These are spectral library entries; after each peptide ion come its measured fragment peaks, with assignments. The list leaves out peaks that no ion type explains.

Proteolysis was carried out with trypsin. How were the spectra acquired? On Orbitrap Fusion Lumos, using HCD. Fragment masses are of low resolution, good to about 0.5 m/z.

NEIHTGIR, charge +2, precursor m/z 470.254
175.23 9 y1
216.21 21 a2
226.23 11 b2-H2O
244.14 49 b2
283.39 14 y5-H2O++
292.36 32 y5++
340.33 6 b3-NH3
345.31 15 y3
348.91 23 y6++
357.28 11 b3
404.55 15 y7-H2O++
413.27 5 y7++
446.36 48 y4
447.33 11 y4 iso1
461.65 23 prec-H2O++
494.26 5 b4
565.41 8 y5-H2O
583.42 100 y5
584.35 36 y5 iso1
696.50 49 y6
697.46 23 y6 iso1
825.50 5 y7
Estimated confidence: confident

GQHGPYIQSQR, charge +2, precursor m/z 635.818
175.06 6 y1
305.18 22 b3-H2O
323.19 17 b3
352.14 4 a4
363.19 5 b4-NH3
380.16 11 b4
390.20 5 y3
518.30 12 y4
543.51 100 y9++
627.14 25 prec-H2O++
631.43 7 y5
753.42 4 b7
794.43 5 y6
881.36 3 b8
891.56 62 y7
892.51 22 y7 iso1
931.53 4 y8-NH3
948.55 99 y8
949.56 49 y8 iso1
1085.61 16 y9
1086.62 9 y9 iso1
Estimated confidence: confident

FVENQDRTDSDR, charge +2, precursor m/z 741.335
175.14 67 y1
219.14 37 a2
247.12 19 b2
375.34 40 y6++
377.22 85 y3
378.15 9 y3 iso1
553.89 66 y9++
575.29 9 y5-H2O
593.33 14 y5
618.50 10 y10++ or b5
668.13 7 y11++
732.69 100 prec-H2O++
733.43 32 b6
749.38 12 y6
847.37 16 y7-NH3
975.49 11 y8-NH3
1089.47 14 y9-NH3
1090.42 11 y9-NH3 iso1
1105.52 94 b9
1106.53 46 y9
1175.53 13 b10-NH3
1176.51 8 b10-NH3 iso1
1218.51 38 y10-NH3
1219.58 13 y10-NH3 iso1
1235.54 7 y10
1307.62 79 b11
1308.64 51 b11 iso1
Estimated confidence: confident